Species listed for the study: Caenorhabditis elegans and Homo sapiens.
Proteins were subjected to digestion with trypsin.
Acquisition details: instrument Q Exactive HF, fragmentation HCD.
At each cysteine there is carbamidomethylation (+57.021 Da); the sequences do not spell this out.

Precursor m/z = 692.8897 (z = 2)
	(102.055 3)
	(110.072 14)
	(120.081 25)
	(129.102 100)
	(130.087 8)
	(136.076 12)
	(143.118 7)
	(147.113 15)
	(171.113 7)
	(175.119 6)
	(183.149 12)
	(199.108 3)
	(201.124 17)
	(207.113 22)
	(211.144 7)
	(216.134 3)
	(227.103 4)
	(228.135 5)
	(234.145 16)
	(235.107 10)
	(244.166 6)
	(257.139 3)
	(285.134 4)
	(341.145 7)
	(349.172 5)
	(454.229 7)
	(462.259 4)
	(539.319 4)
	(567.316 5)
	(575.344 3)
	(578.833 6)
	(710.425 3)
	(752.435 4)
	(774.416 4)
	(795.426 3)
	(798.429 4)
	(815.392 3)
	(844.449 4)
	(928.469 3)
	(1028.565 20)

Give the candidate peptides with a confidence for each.
DIKPENLLLDSK - near certain, 99%

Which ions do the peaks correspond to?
{"147.113": "y1", "234.145": "y2", "349.172": "y3", "462.259": "y4", "575.344": "y5", "1028.565": "y9", "578.833": "y10++", "129.102": "y1-H2O", "130.087": "y1-NH3", "216.134": "y2-H2O", "567.316": "b10-H2O++", "201.124": "a2", "341.145": "int(PEN)", "454.229": "int(PENL)", "102.055": "imm(E)"}

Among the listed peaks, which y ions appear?
y1, y2, y3, y4, y5, y9 and y10.

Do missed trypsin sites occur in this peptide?
No missed cleavages.